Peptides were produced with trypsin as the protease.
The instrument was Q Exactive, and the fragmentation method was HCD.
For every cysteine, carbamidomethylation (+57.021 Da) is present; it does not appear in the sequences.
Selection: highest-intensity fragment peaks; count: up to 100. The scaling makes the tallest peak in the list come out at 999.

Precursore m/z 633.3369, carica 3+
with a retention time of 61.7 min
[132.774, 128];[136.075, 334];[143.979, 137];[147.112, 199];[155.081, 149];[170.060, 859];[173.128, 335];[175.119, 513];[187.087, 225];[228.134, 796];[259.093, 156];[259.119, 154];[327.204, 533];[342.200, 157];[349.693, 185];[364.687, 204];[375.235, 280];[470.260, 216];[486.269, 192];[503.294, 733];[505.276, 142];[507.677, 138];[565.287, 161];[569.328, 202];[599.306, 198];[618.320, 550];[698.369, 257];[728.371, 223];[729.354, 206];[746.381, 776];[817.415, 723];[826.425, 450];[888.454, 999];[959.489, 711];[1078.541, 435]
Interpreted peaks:
y1: 175.119
b2: 228.134
int. EE: 259.093
b3: 327.204
int. VLE: 342.200
y6-H2O++: 364.687
y3: 375.235
int. QVLE: 470.260
y4-NH3: 486.269
y4: 503.294
b5: 569.328
y5: 618.320
b6: 698.369
y6-H2O: 728.371
y6-NH3: 729.354
y6: 746.381
y7: 817.415
b7: 826.425
y8: 888.454
y9: 959.489
Suggested sequence: VQVLEEQLAAAQDQSLR
Match probability: 99%
Mods: none
Calculated monoisotopic mass: 1896.9905 Da
Share of listed intensity explained: 70%
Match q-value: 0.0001
Neutral mass: 1896.989 Da
Order not fixed by the main ion series: V1-Q2, L4-E5, S15-L16